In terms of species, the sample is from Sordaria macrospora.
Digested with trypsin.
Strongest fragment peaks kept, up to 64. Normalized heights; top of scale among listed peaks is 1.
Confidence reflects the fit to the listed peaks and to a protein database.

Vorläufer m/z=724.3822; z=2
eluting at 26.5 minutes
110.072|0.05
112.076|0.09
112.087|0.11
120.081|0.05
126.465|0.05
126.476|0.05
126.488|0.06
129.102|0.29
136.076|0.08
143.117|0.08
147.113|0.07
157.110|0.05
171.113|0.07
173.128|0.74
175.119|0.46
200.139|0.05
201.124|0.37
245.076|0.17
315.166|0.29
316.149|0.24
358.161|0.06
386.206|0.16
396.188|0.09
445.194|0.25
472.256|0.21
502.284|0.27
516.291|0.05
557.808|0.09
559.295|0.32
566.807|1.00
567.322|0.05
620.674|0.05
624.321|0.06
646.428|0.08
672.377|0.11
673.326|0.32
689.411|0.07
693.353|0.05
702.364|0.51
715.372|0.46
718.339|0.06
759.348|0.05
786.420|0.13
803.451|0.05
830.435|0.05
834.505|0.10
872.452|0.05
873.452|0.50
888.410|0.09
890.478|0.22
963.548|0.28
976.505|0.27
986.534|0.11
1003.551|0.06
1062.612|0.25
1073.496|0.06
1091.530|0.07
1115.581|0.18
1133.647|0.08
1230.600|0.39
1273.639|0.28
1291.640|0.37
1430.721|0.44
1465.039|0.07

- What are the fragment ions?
  imm R-NH3 112.087
y1-H2O 157.110
a2 173.128
y1 175.119
b2 201.124
int. DE 245.076
int. LSN 315.166
b3 316.149
int. DEL 358.161
int. NLSA 386.206
b4 445.194
y4-NH3 472.256
y9(2+) 502.284
y10-H2O(2+) 557.808
y5-NH3 559.295
y10(2+) 566.807
y11(2+) 624.321
y6-NH3 672.377
y6 689.411
prec-H2O(2+) 715.372
b7 759.348
y7-NH3 786.420
y7 803.451
y8-NH3 873.452
y8 890.478
y9-NH3 986.534
y9 1003.551
y10-NH3 1115.581
y11-NH3 1230.600
b12 1273.639

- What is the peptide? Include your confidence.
  TVDELSNLSASRR (0.99)

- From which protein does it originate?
  Reticulon-like protein (SMACR_00989, A0A8S8ZN34), residues 61 to 73.

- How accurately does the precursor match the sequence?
  Computed m/z 724.3786, giving +5.0 ppm error.

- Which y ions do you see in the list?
  y1, y6, y7, y8, y9, y10 and y11.